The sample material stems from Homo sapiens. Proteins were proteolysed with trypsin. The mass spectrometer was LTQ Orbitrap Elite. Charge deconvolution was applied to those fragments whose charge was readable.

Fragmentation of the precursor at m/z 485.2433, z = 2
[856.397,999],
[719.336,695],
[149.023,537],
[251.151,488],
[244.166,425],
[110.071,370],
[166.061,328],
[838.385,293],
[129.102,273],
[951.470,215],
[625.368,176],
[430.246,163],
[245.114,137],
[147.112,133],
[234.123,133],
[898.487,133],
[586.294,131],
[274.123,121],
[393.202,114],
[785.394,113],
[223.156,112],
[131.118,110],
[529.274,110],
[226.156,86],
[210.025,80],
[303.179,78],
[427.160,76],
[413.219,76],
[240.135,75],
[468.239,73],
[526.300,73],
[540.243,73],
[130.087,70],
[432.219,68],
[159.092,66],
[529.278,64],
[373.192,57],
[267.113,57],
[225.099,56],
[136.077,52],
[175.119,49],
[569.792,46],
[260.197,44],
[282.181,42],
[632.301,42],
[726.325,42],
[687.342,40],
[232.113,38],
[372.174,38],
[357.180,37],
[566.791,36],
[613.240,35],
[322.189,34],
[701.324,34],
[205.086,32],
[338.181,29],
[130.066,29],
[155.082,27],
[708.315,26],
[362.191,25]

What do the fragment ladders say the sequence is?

The precursor has m/z 485.2433 and charge 2+, which gives a neutral mass of 968.472 Da.

y series (read from the C-terminus; start 19.018, water plus a proton):
y1 147.112: +128.094 = K
y2 244.166: +97.054 = P
y3 430.246: +186.080 = W
y5 632.301: +202.055 = a gap that fits D + S (order open)
y6 719.336: +87.035 = S
y7 856.397: +137.061 = H
Delta (MH+ - last y): 113.08 = L/I

b series from the N-terminal end, starting value H+ (1.007):
b2 251.151: +250.144 = a gap that fits H + L/I (order open)
b3 338.181: +87.030 = S
b5 540.243: +202.062 = a gap that fits A + M, or D + S (order open)
b6 726.325: +186.082 = W
MH+ - H2O - last b ion: 225.14 = a gap that fits K + P (order open)

Reading, N- to C-terminus: LHS<gap 202.062>WPK (unresolved stretches are given as masses). L is written for L/I.

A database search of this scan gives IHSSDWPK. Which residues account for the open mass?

202.062: SD, 202.059 by calculation
Peptide mass: 968.472 Da (calculated).

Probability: 99%
Ions assigned: 147.112: y1, 244.166: y2, 430.246: y3, 632.301: y5, 719.336: y6, 856.397: y7, 251.151: b2, 338.181: b3, 540.243: b5, 726.325: b6, 129.102: y1-18, 130.087: y1-17, 226.156: y2-18, 413.219: y3-17, 701.324: y6-18, 838.385: y7-18, 708.315: b6-18, 223.156: a2, 225.099: internal HS, 427.160: internal HSSD, 110.071: imm(H), 159.092: imm(W)